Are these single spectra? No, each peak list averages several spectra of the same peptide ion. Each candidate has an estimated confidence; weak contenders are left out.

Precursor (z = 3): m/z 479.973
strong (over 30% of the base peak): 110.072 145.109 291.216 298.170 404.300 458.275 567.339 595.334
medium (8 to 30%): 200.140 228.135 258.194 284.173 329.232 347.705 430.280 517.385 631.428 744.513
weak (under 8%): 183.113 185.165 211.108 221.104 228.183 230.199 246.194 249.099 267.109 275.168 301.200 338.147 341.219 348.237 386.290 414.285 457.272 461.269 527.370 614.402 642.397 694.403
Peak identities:
- 291.216: y1+ +K(+144.10)
- 404.300: y2+ +L
- 517.385: y3+ +I
- 631.428: y4+ +N
- 744.513: y5+ +L
- 258.194: b1+ +(+144.10)-L
- 329.232: b2+ +A
- 458.275: b3+ +E
- 595.334: b4+ +H
- 298.170: b4++
- 694.403: b5+ +V
- 347.705: b5++
- 461.269: b7++ +LN
- 386.290: y2-H2O+
- 614.402: y4-NH3+
- 230.199: a1+
- 430.280: a3+
- 567.339: a4+
- 200.140: internal-LN-CO
- 228.135: internal-LN
- 249.099: internal-EH-H2O
- 267.109: internal-EH
- 338.147: internal-AEH
- 341.219: internal-LNI
- 110.072: immonium H
- 145.109: tag ion
Peptide call: (+144.10)-LAEHVLNILK(+144.10)
Probability correct: 99%
PTMs: an iTRAQ 4-plex tag on the N-terminus and an iTRAQ 4-plex tag on K10
Calculated monoisotopic mass: 1436.8959 Da
Intensity explained: 89%
Bonds covered: 9 of 9

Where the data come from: Taxon: Plasmodium falciparum. MS/MS fragmentation: HCD.